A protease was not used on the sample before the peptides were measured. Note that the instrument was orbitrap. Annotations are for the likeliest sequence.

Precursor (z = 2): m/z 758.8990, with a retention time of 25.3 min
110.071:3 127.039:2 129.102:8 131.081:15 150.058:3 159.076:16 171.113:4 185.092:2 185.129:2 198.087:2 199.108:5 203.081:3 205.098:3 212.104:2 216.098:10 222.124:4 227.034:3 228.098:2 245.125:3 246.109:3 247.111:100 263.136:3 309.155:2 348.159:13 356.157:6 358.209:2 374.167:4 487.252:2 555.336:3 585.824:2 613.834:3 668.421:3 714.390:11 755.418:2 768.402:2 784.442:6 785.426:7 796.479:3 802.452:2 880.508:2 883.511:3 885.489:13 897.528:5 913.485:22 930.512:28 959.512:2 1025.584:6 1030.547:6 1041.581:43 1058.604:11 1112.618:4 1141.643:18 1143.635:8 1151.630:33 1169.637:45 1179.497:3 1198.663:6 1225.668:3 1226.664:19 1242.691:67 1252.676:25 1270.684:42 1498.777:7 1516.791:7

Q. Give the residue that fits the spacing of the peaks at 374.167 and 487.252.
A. The residue matching the gap of 113.085 is leucine or isoleucine (L/I), residue mass 113.084.

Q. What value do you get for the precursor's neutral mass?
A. The expression (m/z − 1.00728) × 2 evaluates to 1515.783 Da.

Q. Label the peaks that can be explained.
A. 150.058: y1 +M, 247.111: y2 +P, 348.159: y3 +T, 959.512: y8, 1030.547: y9 +A, 1143.635: y10 +L, 159.076: b2 +SA, 246.109: b3 +S, 374.167: b4 +Q, 487.252: b5 +L, 714.390: b7 +AR, 785.426: b8 +A, 913.485: b9 +Q, 1041.581: b10 +K, 1169.637: b11 +Q, 1270.684: b12 +T, 228.098: b3-H2O, 356.157: b4-H2O, 768.402: b8-NH3, 1151.630: b11-H2O, 1252.676: b12-H2O, 131.081: a2, 885.489: a9, 1141.643: a11, 1242.691: a12, 1516.791: prec, 171.113: internal TP-CO, 185.129: internal LA, 198.087: internal SQ-H2O, 199.108: internal TP, 216.098: internal SQ, 358.209: internal KQT

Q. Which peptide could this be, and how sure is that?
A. SASQLARAQKQTPM (99%)

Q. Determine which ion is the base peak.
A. The peak at m/z 247.111 is assigned to y2, which represents the last 2 residues (PM), charge 1+.

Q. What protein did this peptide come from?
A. Heterochromatin protein 1-binding protein 3 (HP1BP3, Q5SSJ5), residues 140 to 153.

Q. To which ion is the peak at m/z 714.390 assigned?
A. The ion b7 accounts for m/z 714.390: the first 7 residues (SASQLAR), charge 1+.